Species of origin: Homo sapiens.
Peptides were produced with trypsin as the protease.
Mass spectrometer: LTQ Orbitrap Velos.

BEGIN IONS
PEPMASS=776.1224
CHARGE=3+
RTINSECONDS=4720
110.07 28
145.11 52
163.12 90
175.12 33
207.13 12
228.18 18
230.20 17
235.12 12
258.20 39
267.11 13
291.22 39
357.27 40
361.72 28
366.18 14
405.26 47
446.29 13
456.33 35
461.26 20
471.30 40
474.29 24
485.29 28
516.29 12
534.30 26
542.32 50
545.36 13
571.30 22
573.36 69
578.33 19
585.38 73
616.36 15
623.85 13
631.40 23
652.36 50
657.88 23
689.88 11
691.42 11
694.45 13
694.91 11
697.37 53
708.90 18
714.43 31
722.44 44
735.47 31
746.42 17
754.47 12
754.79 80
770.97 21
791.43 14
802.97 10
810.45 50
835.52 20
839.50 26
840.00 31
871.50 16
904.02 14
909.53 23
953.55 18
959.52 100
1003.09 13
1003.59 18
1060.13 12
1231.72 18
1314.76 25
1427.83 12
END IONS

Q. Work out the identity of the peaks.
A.
110.07  imm. H
145.11  tag ion
175.12  y1
230.20  a1
258.20  b1
357.27  b2
361.72  b5++
366.18  internal VEH
456.33  b3
585.38  b4
616.36  y9++
631.40  y5
657.88  y10-CH4SO++
689.88  y10++
714.43  y11-CH4SO++
722.44  b5
746.42  y11++
754.79  parent-CH4SO+++
770.97  y12-CH4SO++
791.43  y6
802.97  y12++
835.52  b6
839.50  y13-CH4SO++
840.00  y13-CH4SO++ isotope
871.50  y13++
953.55  b14++
959.52  y8
1231.72  y9
1314.76  y10-CH4SO
1427.83  y11-CH4SO

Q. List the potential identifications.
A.
  (itraq4)-IVVEHIIM(ox)K(itraq4)PAC(cam)PLFVR [almost certain]

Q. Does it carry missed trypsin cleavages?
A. Count: 0.

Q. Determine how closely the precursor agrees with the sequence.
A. m/z (calc) = 776.1176; error = +6.2 ppm.

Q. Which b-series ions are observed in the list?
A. b1, b2, b3, b4, b5, b6 and b14.

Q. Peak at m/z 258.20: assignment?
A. m/z 258.20 represents b1, namely the first residue (I), charge 1+.